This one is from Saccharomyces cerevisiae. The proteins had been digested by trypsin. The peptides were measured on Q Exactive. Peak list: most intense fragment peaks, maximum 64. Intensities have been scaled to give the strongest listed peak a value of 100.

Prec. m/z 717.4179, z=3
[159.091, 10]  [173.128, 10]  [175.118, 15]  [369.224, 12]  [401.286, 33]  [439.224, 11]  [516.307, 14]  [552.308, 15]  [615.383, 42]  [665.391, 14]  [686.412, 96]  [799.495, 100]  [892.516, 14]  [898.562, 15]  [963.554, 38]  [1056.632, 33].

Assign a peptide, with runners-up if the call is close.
{"STIHILGLGAMGTVLAVDLLR": "high"}

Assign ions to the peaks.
{"y(1)": 175.12, "y(3)": 401.29, "y(4)": 516.31, "y(6)": 686.41, "y(7)": 799.50, "y(8)": 898.56, "y(10)": 1056.63, "b(4)": 439.22, "b(5)": 552.31, "b(6)": 665.39, "b(9)": 892.52, "b(10)": 963.55}

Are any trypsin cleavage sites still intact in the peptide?
There are none.

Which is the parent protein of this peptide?
2-dehydropantoate 2-reductase (PAN5, P38787), residues 7 to 27.

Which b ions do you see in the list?
b4, b5, b6, b9 and b10.

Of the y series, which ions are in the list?
y1, y3, y4, y6, y7, y8 and y10.